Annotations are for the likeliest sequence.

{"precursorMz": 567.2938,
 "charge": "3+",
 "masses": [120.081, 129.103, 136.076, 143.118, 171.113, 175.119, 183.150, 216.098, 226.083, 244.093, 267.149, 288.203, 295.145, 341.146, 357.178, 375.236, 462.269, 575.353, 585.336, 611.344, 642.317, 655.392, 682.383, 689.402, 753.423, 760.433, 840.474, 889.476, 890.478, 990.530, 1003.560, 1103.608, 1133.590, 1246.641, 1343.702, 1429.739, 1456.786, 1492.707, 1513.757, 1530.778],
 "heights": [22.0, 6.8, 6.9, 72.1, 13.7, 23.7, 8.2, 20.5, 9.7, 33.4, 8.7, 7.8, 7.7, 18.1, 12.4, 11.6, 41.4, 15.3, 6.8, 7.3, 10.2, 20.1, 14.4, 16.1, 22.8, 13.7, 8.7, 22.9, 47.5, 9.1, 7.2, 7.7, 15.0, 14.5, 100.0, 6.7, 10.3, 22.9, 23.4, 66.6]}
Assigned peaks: 175.119 is y1 +R; 288.203 is y2 +L; 611.344 is y4 +WH; 682.383 is y5 +A; 753.423 is y6 +A; 890.478 is y7 +H; 1003.560 is y8 +I; 1246.641 is y11 +GGE; 1343.702 is y12 +P; 1456.786 is y13 +L; 244.093 is b2 +NE; 357.178 is b3 +L; 226.083 is b2-H2O; 216.098 is a2; 341.146 is int PGGE
Leading candidate: NELPGGEIHAAWHLR
Assignment confidence: 0.50
Competing matches: NELPGGEIHAAWHIR (0.50)
These differ only by I and L, which have the same mass.
Observed mass: 1698.860 Da

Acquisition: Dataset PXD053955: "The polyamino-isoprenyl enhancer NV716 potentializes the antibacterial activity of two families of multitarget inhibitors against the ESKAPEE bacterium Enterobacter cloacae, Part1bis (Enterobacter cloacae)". Sample source (organism): Enterobacter cloacae. Recorded for this sample: strain: ATCC 23355; material: cell lysate; extract: streptavidin enrichment of click-labelled proteins. Proteolysis: trypsin. The mass spectrometer used for acquisition was Q Exactive Plus. Fragment peaks have been charge-reduced to 1+ wherever their charge could be determined.